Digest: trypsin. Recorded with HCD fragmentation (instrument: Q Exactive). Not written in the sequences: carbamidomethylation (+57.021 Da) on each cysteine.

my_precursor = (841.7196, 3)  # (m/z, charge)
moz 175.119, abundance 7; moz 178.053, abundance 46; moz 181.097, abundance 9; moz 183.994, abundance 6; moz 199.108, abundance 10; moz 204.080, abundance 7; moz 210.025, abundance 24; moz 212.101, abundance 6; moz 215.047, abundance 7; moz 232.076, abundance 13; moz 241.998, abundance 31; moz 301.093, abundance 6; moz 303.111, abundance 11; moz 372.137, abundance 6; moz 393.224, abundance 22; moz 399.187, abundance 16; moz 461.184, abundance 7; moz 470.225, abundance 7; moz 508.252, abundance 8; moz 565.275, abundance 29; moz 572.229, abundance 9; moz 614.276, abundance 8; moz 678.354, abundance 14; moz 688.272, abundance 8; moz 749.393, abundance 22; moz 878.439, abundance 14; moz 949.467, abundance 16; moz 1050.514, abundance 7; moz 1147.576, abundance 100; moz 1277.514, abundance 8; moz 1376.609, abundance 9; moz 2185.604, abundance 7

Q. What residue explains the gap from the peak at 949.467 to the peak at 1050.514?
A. Gap of 101.047 observed, consistent with residue mass 101.048 for threonine (T).

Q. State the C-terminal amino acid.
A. That is arginine (R).

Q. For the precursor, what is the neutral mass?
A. Result 2522.137 Da; calc: (m/z − 1.00728) × 3.

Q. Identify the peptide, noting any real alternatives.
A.
1. ACASASSAGPSGGSEVPTAEALGDAFR (99%)

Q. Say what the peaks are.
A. y1 (175.119) | internal-PT-H2O (181.097) | internal-PT (199.108) | a2 (204.080) | b2 (232.076) | b3 (303.111) | b4-H2O (372.137) | y3 (393.224) | internal-PTAE (399.187) | b5 (461.184) | internal-PTAEA (470.225) | y4 (508.252) | y5 (565.275) | y6 (678.354) | b8-H2O (688.272) | y7 (749.393) | y8 (878.439) | y9 (949.467) | y10 (1050.514) | y11 (1147.576) | b15 (1277.514)

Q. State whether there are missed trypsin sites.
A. It has none.

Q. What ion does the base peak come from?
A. It is y11 at m/z 1147.576: the last 11 residues (PTAEALGDAFR), charge 1+.

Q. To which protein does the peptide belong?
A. Chaperone protein DNAJ-like protein (LtaPh_2006000, A0A640KG03, Leishmania tarentolae), residues 183 to 209.

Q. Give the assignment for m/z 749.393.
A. The peak at m/z 749.393 is assigned to y7, which represents the last 7 residues (ALGDAFR), charge 1+.